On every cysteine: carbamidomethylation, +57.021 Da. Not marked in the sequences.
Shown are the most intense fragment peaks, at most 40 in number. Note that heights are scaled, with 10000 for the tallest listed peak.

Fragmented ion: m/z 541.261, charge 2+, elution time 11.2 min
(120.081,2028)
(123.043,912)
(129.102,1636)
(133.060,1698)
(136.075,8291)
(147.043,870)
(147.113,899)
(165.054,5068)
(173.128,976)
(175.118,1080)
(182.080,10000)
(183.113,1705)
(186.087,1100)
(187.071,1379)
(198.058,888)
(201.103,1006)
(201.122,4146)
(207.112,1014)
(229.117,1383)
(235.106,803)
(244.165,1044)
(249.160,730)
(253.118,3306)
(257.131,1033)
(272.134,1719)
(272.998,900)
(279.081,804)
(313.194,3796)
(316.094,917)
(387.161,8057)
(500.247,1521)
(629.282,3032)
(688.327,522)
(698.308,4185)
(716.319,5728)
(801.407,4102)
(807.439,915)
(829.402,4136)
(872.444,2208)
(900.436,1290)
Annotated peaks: 182.080 is y1 +Y, 253.118 is y2 +A, 272.134 is b2 +RD, 387.161 is b3 +D, 500.247 is b4 +L, 629.282 is b5 +E, 716.319 is b6 +S, 829.402 is b7 +L, 900.436 is b8 +A, 235.106 is y2-H2O, 698.308 is b6-H2O, 688.327 is a6, 801.407 is a7, 872.444 is a8, 173.128 is int SL-CO, 183.113 is int SL-H2O, 201.122 is int SL, 229.117 is int DL, 136.075 is imm. Y
Proposed sequence: RDDLESLAY
How sure: near certain
PTMs: none
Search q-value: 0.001
Termini: one end was not made by the enzyme
Order not shown by the fragments: R1-D2

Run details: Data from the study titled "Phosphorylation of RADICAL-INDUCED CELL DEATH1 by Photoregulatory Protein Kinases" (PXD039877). Taxonomy: Arabidopsis thaliana. Conditions of this sample: material: recombinant GST-RCD1 protein; treatment: in vitro kinase assay with GST-PPK1; extract: TiO2 phosphopeptide enrichment. Proteins were digested with trypsin. For these measurements the instrument was Q Exactive HF and fragmentation was done by HCD.